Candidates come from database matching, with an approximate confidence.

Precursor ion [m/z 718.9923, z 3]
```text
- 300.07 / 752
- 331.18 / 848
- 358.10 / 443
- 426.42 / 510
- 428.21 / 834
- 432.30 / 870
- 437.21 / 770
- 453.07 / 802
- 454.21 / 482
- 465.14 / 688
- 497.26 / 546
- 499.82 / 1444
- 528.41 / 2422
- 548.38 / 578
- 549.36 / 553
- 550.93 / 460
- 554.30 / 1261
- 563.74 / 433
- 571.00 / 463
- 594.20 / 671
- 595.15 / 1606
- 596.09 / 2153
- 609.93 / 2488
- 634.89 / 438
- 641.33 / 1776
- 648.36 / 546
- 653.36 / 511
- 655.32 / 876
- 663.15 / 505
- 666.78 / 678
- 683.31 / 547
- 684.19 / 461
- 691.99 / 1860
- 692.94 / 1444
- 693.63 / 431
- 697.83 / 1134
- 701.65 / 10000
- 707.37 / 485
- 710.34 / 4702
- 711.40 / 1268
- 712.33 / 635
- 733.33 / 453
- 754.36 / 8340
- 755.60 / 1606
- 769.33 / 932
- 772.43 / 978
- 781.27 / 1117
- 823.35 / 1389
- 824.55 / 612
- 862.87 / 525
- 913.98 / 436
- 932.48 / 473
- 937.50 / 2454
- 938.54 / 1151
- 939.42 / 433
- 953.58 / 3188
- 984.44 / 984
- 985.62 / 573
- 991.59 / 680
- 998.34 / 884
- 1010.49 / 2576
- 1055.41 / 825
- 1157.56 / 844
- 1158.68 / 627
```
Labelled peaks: y3 (331.18), y4 (432.30), y5 (595.15), y6 (710.34), y7 (823.35), y8 (937.50), y9++ (550.93), y10 (1157.56), y12++ (701.65), b1 (465.14), b2 (594.20), b3 (754.36), b5 (998.34), b5++ (499.82), b6 (1055.41), b6++ (528.41), b7++ (609.93), b8++ (666.78), b13-H2O++ (932.48), a1 (437.21), y13++ or b10++ (781.27), y6 isotope (711.40), y7 isotope (824.55), y8 isotope (938.54), y10 isotope (1158.68)
Possible identities:
* [+304.2071]-C[+57.0215]EC[+57.0215]PM[+15.9949]GYNLDYTGVR: 0.98
Mass error: +2.1 ppm
Backbone bonds with an ion: 11 of 14
Observed mass: 2153.955 Da
Stretches of unproven order: P4-M5, G13-R15

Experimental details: Species sampled: Mus musculus. The sample: material: dermis. Digestion of the proteins employed trypsin. Instrument: Orbitrap Fusion Lumos; fragmentation: CID. Fragments were measured at unit resolution, so match them within 0.5 m/z.